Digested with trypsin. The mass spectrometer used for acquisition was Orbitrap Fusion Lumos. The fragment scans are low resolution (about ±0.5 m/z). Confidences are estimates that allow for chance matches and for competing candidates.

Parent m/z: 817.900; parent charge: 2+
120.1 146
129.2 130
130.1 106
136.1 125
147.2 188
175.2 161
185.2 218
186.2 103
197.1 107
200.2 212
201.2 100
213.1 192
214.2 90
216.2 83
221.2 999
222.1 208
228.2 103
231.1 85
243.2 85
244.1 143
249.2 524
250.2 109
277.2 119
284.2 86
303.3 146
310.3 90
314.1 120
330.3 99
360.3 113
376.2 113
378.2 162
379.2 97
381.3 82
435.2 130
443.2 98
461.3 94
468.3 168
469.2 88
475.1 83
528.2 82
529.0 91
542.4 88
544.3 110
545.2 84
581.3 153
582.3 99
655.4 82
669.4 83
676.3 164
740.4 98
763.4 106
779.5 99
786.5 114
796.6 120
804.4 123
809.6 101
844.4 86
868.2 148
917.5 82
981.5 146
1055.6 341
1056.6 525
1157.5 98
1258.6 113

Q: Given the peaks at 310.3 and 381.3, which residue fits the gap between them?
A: The spacing of 71.0 matches alanine (A), whose residue mass is 71.0.

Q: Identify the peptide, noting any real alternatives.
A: TFETTPDYVLSAYK (confidence 0.99)

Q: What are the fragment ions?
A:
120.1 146 F immonium
129.2 130 y1-H2O
130.1 106 ?
136.1 125 Y immonium
147.2 188 y1
175.2 161 ?
185.2 218 ?
186.2 103 ?
197.1 107 ?
200.2 212 ?
201.2 100 ?
213.1 192 ?
214.2 90 ?
216.2 83 ?
221.2 999 a2
222.1 208 ?
228.2 103 ?
231.1 85 b2-H2O
243.2 85 ?
244.1 143 ?
249.2 524 b2
250.2 109 ?
277.2 119 ?
284.2 86 ?
303.3 146 ?
310.3 90 y2
314.1 120 ?
330.3 99 ?
360.3 113 b3-H2O
376.2 113 ?
378.2 162 b3
379.2 97 ?
381.3 82 y3
435.2 130 ?
443.2 98 ?
461.3 94 b4-H2O
468.3 168 y4
469.2 88 ?
475.1 83 ?
528.2 82 ?
529.0 91 ?
542.4 88 ?
544.3 110 ?
545.2 84 ?
581.3 153 y5
582.3 99 ?
655.4 82 ?
669.4 83 ?
676.3 164 ?
740.4 98 ?
763.4 106 ?
779.5 99 ?
786.5 114 ?
796.6 120 ?
804.4 123 ?
809.6 101 ?
844.4 86 ?
868.2 148 ?
917.5 82 ?
981.5 146 ?
1055.6 341 y9
1056.6 525 ?
1157.5 98 ?
1258.6 113 ?

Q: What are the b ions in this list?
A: b2 and b3.

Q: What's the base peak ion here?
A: m/z 221.2 is a2: the first 2 residues (TF), charge 1+, minus CO.

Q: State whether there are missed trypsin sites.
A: Missed cleavages: none.

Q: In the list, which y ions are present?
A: y1, y2, y3, y4, y5 and y9.